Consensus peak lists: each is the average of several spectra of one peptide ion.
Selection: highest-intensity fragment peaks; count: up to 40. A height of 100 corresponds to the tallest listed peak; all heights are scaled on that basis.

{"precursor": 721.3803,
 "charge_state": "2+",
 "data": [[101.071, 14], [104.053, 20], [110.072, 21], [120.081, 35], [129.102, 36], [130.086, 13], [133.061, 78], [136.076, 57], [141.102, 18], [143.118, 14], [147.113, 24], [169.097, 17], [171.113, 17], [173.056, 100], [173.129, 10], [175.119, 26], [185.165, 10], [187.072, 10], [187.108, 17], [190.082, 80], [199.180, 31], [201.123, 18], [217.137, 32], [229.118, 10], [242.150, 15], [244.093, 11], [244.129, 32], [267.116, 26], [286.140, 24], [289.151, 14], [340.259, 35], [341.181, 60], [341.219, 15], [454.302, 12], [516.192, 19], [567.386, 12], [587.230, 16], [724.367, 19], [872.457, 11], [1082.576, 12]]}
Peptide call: ILLINPTDSDAVGN
P(correct): 0.90
Modifications: none
Calculated mass: 1440.7460 Da
Bonds covered: 6 of 13
Protein match: Ribose import binding protein RbsB (rbsB, P02925)
Species: Escherichia coli
Interpreted peaks: 133.061: y1; 190.082: y2; 289.151: y3; 340.259: b3; 567.386: b5; 1082.576: b10; 173.056: y2-NH3; 199.180: a2; 286.140: int DAV; 341.219: int LIN; 454.302: int LLIN; 516.192: int PTDSD; 587.230: int PTDSDA

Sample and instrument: The sample under study is from Escherichia coli. Peptide fragmentation: HCD.